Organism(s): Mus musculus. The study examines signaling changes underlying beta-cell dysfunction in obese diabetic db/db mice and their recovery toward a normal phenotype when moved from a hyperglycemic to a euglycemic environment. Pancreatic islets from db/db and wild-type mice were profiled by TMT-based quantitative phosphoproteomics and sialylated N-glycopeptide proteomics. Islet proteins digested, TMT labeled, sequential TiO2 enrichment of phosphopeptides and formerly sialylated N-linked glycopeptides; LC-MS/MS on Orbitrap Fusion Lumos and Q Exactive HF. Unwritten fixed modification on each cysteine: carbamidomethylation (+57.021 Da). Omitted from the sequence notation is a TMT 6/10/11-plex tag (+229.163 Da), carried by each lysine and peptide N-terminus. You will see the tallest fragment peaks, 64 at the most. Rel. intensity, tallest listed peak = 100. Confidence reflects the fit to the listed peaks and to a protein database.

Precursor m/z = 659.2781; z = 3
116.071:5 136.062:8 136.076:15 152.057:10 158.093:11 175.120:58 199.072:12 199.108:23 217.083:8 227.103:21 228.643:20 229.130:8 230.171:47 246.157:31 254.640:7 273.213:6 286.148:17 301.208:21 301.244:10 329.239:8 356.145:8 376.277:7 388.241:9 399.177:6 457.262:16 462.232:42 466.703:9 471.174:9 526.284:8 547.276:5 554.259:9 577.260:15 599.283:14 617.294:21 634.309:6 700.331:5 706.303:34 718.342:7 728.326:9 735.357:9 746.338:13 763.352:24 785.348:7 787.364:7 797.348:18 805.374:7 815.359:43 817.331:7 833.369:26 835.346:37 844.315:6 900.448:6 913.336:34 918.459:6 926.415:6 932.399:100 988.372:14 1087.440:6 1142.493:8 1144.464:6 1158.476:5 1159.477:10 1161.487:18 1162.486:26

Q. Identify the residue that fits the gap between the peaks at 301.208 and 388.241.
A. Subtraction gives 87.033, which matches the residue mass of serine (S) (87.032).

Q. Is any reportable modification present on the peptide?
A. Yes, it bears phosphorylation on S3.

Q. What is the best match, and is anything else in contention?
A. ASS[+79.9663]CESIPEEDSEAR (95%); or AS[+79.9663]SCESIPEEDSEAR (5%)
Too few site-determining ions to place the modification firmly.

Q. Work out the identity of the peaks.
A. 158.093 (y1-NH3), 175.120 (y1), 199.072 (int ES-H2O), 199.108 (int PE-CO), 217.083 (int ES), 227.103 (int PE), 229.130 (y2-NH3), 230.171 (cleaved tag), 246.157 (y2), 273.213 (a1), 301.208 (b1), 356.145 (int PEE), 388.241 (b2), 457.262 (b3-H3PO4), 462.232 (y4), 466.703 (y8++), 471.174 (int PEED), 577.260 (y5), 617.294 (b4-H3PO4), 706.303 (y6), 746.338 (b5-H3PO4), 817.331 (y7-H2O), 833.369 (b6-H3PO4), 835.346 (y7), 844.315 (b5), 913.336 (b6-H2O), 932.399 (y8)